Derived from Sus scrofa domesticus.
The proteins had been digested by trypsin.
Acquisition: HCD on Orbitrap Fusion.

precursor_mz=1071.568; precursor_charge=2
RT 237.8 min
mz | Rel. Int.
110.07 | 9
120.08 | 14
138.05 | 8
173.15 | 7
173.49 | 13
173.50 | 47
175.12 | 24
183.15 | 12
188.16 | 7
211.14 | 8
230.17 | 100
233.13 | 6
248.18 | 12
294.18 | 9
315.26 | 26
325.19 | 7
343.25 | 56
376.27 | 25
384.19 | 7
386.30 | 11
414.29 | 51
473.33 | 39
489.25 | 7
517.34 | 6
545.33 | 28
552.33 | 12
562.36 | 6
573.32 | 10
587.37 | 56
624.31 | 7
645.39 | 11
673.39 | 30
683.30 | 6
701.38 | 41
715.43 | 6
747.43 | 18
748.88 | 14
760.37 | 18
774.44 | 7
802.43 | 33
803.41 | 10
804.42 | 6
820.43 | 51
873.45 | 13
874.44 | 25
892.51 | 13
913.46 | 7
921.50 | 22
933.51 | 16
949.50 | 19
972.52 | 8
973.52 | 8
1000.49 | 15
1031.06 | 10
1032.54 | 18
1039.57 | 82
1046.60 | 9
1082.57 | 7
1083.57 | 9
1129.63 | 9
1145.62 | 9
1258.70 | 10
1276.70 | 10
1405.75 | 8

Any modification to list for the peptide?
Yep: a TMT 6/10/11-plex tag on the N-terminus and oxidation on M7.

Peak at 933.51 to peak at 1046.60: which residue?
Taking the difference yields 113.09, in agreement with leucine or isoleucine (L/I), residue mass 113.08.

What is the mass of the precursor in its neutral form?
2141.121 Da, the result of (m/z minus 1.00728) times 2.

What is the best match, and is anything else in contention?
#1 (tmt)-LAMQEFM(ox)ILPVGASSFR - confident, 99%

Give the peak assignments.
m/z 230.17: intact tag
m/z 1039.57: precursor-CH4SO(2+)
m/z 343.25: b1
m/z 414.29: b2
m/z 820.43: y8
m/z 802.43: b5
m/z 673.39: b4
m/z 545.33: b3
m/z 315.26: a1
m/z 175.12: y1
m/z 921.50: a6
m/z 949.50: b6
m/z 1032.54: b7-CH4SO
m/z 933.51: y9
m/z 120.08: imm(F)
m/z 386.30: a2
m/z 645.39: a4
m/z 1276.70: y12-CH4SO
m/z 1258.70: b9-CH4SO
m/z 1129.63: y11-CH4SO
m/z 1145.62: b8-CH4SO
m/z 1046.60: y10
m/z 1405.75: y13-CH4SO
m/z 325.19: int PVGA
m/z 774.44: a5
m/z 624.31: y6
m/z 517.34: a3
Probably mixed in: (tmt)-TADQDLVVDVGQPLTM(ox)VVPYDAYPK(tmt), 3+, precursor 1070.23. Ions: y1 376.27, y2 473.33, b5 760.37, b6 873.45, b7 972.52, y7 1082.57